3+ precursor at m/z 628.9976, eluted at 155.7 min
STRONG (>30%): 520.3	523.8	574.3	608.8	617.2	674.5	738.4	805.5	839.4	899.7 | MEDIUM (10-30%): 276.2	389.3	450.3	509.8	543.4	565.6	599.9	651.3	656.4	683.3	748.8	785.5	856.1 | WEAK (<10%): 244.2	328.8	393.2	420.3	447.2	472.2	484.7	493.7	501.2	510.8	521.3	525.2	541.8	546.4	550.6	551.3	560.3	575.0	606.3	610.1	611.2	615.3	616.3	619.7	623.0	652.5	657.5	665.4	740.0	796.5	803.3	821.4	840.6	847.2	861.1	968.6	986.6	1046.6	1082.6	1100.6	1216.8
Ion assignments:
* 276.2 = y2
* 389.3 = y3
* 393.2 = b5^2+
* 420.3 = y7^2+
* 450.3 = b6^2+
* 472.2 = b2
* 493.7 = y8^2+
* 520.3 = y4
* 521.3 = y4 13C
* 523.8 = b7^2+
* 541.8 = y9-18^2+
* 543.4 = b3
* 565.6 = b8-18^2+
* 574.3 = b8^2+
* 606.3 = y10-18^2+
* 608.8 = b9-18^2+
* 615.3 = y10^2+
* 623.0 = precursor-18^3+
* 651.3 = y5
* 652.5 = y5 13C
* 656.4 = b4
* 657.5 = b4 13C
* 674.5 = b10-18^2+
* 683.3 = b10^2+
* 738.4 = y6
* 740.0 = b11-18^2+
* 748.8 = b11^2+
* 785.5 = b5
* 796.5 = b12-18^2+
* 805.5 = b12^2+
* 821.4 = y7-18
* 839.4 = y7
* 840.6 = y7 13C
* 847.2 = b13-18^2+
* 856.1 = b13^2+
* 899.7 = b6
* 986.6 = y8
* 1046.6 = b7
* 1100.6 = y9
Potential peptides:
1) [+229.1629]-IEAIENFTSMMITR (very high)
Modifications: a TMT 6/10/11-plex tag on the N-terminus | Elemental formula: C79[13C]4H138N19[15N]O25S2 | Theoretical neutral mass: 1883.9688 Da | Intensity explained: 77% | Observed mass: 1883.971 Da | Order not fixed by the main ion series: I1-E2

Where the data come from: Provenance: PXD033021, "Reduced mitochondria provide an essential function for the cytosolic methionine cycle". Taxonomy: Paratrimastix pyriformis. Recorded for this sample: material: cells; tmt channels: differential centrifugation subcellular fractions (LOPIT). Digest: trypsin. Recorded with CID fragmentation (instrument: Orbitrap Fusion). MS2 resolution: low (0.5 m/z tolerance).